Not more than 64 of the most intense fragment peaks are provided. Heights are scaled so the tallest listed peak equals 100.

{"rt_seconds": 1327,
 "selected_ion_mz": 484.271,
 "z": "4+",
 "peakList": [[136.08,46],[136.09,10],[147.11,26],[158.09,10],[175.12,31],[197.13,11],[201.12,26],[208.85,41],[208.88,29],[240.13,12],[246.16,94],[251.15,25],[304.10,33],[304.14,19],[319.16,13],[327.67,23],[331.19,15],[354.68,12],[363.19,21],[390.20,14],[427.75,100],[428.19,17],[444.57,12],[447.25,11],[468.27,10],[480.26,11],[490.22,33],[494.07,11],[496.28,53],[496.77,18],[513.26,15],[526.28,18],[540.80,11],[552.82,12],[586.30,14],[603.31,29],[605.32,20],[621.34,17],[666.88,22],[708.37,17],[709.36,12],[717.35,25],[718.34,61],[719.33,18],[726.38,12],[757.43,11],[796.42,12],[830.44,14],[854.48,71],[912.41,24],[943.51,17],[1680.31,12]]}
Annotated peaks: [(147.11, "y(1) +K"), (447.25, "y(4) +NVS"), (757.43, "y(7) +GRP"), (854.48, "y(8) +P"), (427.75, "y(8)²⁺"), (496.28, "y(9)²⁺ +H"), (331.19, "y(9)³⁺"), (552.82, "y(10)²⁺ +L"), (666.88, "y(12)²⁺ +DI"), (717.35, "b(6)"), (830.44, "b(7) +I"), (943.51, "b(8) +L"), (540.80, "b(9)²⁺ +H"), (240.13, "b(2)-NH3"), (468.27, "prec-CH4SO⁴⁺"), (621.34, "internal PGRPNV")]
Sequence: KQM(ox)VVDILHPGRPNVSK, 99%
Molecular formula: C84H144N26O24S
Bonds covered: 8 of 16
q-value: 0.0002
Neutral mass: 1933.055 Da
Order taken from the database: K1-V5, G11-P13, N14-S16

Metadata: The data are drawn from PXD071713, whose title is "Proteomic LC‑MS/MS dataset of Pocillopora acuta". Species of origin: Pocillopora acuta. Recorded for this sample: material: whole larvae (pool of 10); time: stage 4 settler. Protease: trypsin. MS instrument: Q Exactive HF | fragmentation: HCD.